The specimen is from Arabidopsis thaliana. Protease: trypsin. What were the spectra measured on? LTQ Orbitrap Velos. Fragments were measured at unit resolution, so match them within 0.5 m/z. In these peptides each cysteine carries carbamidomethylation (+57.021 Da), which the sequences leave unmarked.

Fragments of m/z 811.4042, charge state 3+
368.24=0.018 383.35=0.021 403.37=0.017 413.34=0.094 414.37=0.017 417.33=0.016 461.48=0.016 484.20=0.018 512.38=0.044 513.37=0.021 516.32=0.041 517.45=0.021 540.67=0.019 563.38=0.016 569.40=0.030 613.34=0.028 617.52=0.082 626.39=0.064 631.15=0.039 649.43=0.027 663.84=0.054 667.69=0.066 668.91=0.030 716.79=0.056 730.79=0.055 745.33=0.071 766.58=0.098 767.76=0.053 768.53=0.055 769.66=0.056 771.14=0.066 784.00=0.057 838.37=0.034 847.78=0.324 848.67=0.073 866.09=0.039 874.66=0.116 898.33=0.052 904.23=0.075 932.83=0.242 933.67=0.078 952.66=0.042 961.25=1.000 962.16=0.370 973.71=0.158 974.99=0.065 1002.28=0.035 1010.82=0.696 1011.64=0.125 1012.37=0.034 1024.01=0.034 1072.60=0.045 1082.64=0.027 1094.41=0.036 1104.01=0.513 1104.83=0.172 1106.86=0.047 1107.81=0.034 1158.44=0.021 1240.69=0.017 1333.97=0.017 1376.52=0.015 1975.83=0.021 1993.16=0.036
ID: (+26)-SLWVGGIGPNVSKDDLEEEFSK (40%)
Observed mass: 2431.191 Da
Fragment annotation: y18^2 at 961.25, y19^2 at 1010.82, y20^2 at 1104.01, y15^2 at 847.78, y17^2 at 932.83, b3 at 413.34, y16^2 at 904.23, b6 at 626.39, y11^2 at 663.84, b4 at 512.38, y15-18^2 at 838.37, b5 at 569.40, b3 isotope at 414.37